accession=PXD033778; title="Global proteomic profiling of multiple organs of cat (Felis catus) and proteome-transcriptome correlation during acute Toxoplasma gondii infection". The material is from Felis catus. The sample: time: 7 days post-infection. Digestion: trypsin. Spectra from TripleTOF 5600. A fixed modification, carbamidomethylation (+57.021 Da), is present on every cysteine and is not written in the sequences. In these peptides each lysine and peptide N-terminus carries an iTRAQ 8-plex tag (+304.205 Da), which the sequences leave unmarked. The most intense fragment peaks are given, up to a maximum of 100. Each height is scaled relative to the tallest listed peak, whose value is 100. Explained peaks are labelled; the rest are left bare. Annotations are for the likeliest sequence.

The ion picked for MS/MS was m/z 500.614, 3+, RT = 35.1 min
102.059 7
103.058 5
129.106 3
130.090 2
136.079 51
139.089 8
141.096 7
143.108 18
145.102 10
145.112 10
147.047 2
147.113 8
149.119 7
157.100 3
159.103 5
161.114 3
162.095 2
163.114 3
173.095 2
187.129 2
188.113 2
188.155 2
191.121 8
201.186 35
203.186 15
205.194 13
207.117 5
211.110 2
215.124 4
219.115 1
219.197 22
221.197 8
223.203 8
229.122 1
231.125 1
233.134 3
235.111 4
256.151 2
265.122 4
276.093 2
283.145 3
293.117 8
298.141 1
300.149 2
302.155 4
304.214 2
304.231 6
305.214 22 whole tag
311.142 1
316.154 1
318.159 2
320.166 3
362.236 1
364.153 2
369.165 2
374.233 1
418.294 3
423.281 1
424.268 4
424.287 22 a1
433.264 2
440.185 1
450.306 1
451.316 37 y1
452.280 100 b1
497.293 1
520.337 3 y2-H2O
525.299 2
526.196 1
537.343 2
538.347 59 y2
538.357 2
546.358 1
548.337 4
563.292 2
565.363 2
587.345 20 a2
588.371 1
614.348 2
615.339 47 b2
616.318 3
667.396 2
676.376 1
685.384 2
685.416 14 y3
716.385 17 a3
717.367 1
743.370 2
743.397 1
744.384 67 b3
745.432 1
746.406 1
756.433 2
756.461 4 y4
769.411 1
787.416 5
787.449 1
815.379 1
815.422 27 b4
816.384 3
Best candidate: FYEAFSK
Estimated confidence: confident, 99%
Other contenders: n/a
Calculated mass: 1498.8281 Da
Share of listed intensity explained: 52%
Backbone bonds with an ion: 6 of 6
Source protein: Histidine kinase/HSP90-like ATPase domain-containing protein (HSP90AB1, A0ABI7XV76)
Residues: 413-419
Precursor neutral mass: 1498.820 Da
Order taken from the database: none